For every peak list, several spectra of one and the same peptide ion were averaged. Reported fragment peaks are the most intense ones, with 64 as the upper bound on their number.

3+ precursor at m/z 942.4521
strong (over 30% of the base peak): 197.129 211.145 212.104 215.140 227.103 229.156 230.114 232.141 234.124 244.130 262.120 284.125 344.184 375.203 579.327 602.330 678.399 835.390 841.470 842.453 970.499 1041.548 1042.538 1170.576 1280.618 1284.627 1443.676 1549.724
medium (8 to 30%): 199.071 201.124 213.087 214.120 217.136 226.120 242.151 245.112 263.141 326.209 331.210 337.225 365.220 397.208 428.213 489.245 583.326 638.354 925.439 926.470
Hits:
1) NFINLAQFDYTDVNEAEYVTFVGR: secure, 99%
PTMs: none
Monoisotopic mass: 2824.3344 Da
Bonds covered: 12 of 23
Fragment annotation:
y2: 232.141
a2: 234.124
b2: 262.120
y3: 331.210
b3: 375.203
b4: 489.245
y5: 579.327
b5: 602.330
y6: 678.399
y8: 970.499
y9: 1041.548
y9 isotope: 1042.538
y10: 1170.576
y11: 1284.627

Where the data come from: Sample origin: Escherichia coli. The peptide ions were fragmented by HCD.